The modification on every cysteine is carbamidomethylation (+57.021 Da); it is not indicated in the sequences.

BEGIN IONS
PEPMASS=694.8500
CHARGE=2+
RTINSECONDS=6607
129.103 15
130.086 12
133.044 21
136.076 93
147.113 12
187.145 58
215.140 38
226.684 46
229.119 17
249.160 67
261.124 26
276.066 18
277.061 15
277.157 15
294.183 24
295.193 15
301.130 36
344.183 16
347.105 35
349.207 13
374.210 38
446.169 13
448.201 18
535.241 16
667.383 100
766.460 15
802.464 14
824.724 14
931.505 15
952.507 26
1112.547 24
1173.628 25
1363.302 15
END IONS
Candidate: IYCDAVPYLFK [almost certain]
Modifications: only the fixed ones
Elemental formula: C67H97N13O17S
Calculated mass: 1387.6846 Da
Explained intensity: 60%
Backbone bonds with an ion: 6 of 10
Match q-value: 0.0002
Precursor neutral mass: 1387.685 Da
Stretches of unproven order: I1-Y2, D4-A5, P7-L9
Ion assignments: 147.113 -> y1 | 294.183 -> y2 | 667.383 -> y5 | 766.460 -> y6 | 952.507 -> y8 | 1112.547 -> y9 | 277.157 -> b2 | 129.103 -> y1-H2O | 130.086 -> y1-NH3 | 249.160 -> a2 | 261.124 -> internal-PY | 276.066 -> internal-CD | 347.105 -> internal-CDA | 374.210 -> internal-PYL | 446.169 -> internal-CDAV | 133.044 -> C(cam) immonium | 136.076 -> Y immonium

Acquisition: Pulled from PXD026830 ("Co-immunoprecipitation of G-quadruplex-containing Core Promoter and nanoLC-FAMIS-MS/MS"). The sample was prepared from Homo sapiens. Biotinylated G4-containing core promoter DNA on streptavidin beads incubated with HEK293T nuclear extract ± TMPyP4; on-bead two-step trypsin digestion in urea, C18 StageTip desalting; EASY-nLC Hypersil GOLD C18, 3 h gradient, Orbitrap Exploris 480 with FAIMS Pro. Experimental condition: strain: HEK293T; material: nuclear extract; extract: pull-down with biotinylated G4-containing core promoter DNA; treatment: vehicle (DMSO). Peptides were generated by digestion with trypsin. Instrument: Orbitrap Exploris 480 (fragmentation by HCD).